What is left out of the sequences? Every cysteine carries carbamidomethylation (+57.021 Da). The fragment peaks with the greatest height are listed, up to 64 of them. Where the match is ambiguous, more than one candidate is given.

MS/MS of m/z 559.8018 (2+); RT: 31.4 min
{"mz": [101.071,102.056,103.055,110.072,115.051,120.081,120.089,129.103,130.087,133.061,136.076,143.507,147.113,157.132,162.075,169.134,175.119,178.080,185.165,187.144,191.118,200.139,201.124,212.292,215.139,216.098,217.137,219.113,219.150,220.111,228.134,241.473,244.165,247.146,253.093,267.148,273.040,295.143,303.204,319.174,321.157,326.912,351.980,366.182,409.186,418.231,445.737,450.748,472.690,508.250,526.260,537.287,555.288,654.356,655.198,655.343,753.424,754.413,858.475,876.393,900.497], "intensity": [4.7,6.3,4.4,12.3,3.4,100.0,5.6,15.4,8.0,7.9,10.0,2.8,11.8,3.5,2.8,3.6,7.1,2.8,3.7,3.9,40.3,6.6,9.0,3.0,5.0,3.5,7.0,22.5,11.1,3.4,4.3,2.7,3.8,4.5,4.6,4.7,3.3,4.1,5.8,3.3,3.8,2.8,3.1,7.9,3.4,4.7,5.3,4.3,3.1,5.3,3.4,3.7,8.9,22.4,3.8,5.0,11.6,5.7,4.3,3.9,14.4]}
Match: AFFVVHDGVK
Match confidence: secure, 99%
PTMs: none | Formula: C54H79N13O13 | Monoisotopic mass: 1117.5920 Da | Matched intensity: 65% | Cleavages seen: 7 of 9 | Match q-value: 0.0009
Assigned peaks:
* 110.07 = immonium H
* 120.08 = immonium F
* 129.10 = y1-H2O
* 130.09 = y1-NH3
* 147.11 = y1
* 191.12 = a2
* 219.11 = b2
* 219.15 = internal FV-CO
* 247.15 = internal FV
* 253.09 = internal HD
* 267.15 = internal FF-CO
* 295.14 = internal FF
* 303.20 = y3
* 319.17 = y6-NH3^2
* 366.18 = b3
* 409.19 = internal VHDG
* 418.23 = y4
* 450.75 = y8^2
* 555.29 = y5
* 654.36 = y6
* 753.42 = y7
* 900.50 = y8

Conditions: Proteins were subjected to digestion with trypsin. Data were collected with HCD fragmentation on Q Exactive HF.